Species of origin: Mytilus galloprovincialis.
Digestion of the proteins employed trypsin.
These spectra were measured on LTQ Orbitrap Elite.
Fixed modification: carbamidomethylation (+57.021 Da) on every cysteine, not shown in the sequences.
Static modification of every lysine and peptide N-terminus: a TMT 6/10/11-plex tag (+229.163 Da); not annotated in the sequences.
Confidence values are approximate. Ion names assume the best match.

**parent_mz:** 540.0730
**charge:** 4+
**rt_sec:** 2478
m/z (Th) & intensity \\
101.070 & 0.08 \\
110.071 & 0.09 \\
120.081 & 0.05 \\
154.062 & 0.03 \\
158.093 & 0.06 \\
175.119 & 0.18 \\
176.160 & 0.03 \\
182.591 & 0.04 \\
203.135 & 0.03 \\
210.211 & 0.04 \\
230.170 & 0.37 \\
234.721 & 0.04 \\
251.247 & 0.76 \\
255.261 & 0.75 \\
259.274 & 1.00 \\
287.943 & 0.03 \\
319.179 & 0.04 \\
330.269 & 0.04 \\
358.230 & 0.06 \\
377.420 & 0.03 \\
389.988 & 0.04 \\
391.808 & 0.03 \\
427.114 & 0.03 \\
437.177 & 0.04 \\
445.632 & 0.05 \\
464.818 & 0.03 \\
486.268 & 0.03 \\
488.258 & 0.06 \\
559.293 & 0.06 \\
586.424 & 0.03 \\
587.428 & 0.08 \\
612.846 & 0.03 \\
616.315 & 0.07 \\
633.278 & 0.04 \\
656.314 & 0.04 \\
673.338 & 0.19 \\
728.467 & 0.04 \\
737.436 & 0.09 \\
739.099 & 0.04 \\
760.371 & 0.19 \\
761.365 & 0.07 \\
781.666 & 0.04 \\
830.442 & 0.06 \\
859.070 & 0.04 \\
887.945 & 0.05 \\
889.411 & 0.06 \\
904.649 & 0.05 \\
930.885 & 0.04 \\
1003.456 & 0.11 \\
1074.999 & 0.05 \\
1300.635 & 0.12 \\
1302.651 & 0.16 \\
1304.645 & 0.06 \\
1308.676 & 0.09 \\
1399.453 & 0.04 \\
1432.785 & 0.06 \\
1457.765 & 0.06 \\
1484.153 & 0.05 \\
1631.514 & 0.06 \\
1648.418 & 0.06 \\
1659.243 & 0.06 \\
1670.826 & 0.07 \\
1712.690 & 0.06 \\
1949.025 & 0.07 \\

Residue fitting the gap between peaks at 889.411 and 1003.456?
The difference is 114.045, which corresponds to asparagine (N), residue mass 114.043.

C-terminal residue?
That is arginine (R).

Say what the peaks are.
intact tag (230.170); y7 (673.338); y8 (760.371); y1 (175.119); y10 (1003.456); b1 (587.428); imm Q (101.070); y6 (616.315); y4 (488.258); y1-NH3 (158.093); y5 (559.293); y12 (1457.765); y9 (889.411); y7-NH3 (656.314)

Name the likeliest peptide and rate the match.
KLPKNESGGAGQQR (0.99)

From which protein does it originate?
small monomeric GTPase (MGAL_10B040381, A0A8B6H9Y1), residues 180 to 193.

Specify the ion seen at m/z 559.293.
mz=559.293; ion=y5; description=the last 5 residues (AGQQR), charge 1+